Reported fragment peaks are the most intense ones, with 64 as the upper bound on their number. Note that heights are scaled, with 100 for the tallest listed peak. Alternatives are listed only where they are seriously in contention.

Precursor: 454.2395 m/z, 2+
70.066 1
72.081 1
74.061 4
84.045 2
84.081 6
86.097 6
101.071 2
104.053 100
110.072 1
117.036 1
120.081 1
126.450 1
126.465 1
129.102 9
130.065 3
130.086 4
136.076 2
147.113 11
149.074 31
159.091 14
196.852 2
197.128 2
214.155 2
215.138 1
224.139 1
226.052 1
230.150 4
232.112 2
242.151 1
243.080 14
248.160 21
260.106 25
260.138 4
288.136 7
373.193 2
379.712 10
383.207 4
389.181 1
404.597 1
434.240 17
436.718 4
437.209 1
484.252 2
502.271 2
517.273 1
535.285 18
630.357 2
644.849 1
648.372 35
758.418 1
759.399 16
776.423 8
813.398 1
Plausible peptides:
- MQLTWTK | 99%
Mods: none; Elemental formula: C41H66N10O11S; Share of listed intensity explained: 84%; Cleavages seen: 6 of 6; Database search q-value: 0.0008; Source protein: DJ-1/PfpI domain-containing protein (SMACR_00892, A0A8S8ZPG9); Position in protein: 275-281; Measured neutral mass: 906.464 Da; Order not shown by the fragments: none
Fragment ions: 147.11 -> y1, 248.16 -> y2, 434.24 -> y3, 535.29 -> y4, 648.37 -> y5, 776.42 -> y6, 260.11 -> b2, 373.19 -> b3, 129.10 -> y1-H2O, 130.09 -> y1-NH3, 230.15 -> y2-H2O, 517.27 -> y4-H2O, 630.36 -> y5-H2O, 758.42 -> y6-H2O, 759.40 -> y6-NH3, 379.71 -> y6-H2O^2+, 243.08 -> b2-NH3, 232.11 -> a2, 197.13 -> internal LT-H2O, 214.16 -> internal QL-CO, 215.14 -> internal LT, 242.15 -> internal QL, 260.14 -> internal TW-CO, 288.14 -> internal TW, 389.18 -> internal TWT, 74.06 -> imm(T), 84.05 -> imm(Q-NH3), 84.08 -> imm(K-NH3), 86.10 -> imm(L/I), 101.07 -> imm(Q), 104.05 -> imm(M), 159.09 -> imm(W)

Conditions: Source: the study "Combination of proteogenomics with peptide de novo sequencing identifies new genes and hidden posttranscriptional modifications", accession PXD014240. The sample originates from Sordaria macrospora. Conditions of this sample: strain: R19027 (wild type); genotype: wild type; genome: PRJNA391581; material: mycelium; time: 7 days; medium: BMM liquid medium; method: trypsin digestion, pH 8. Digest: trypsin.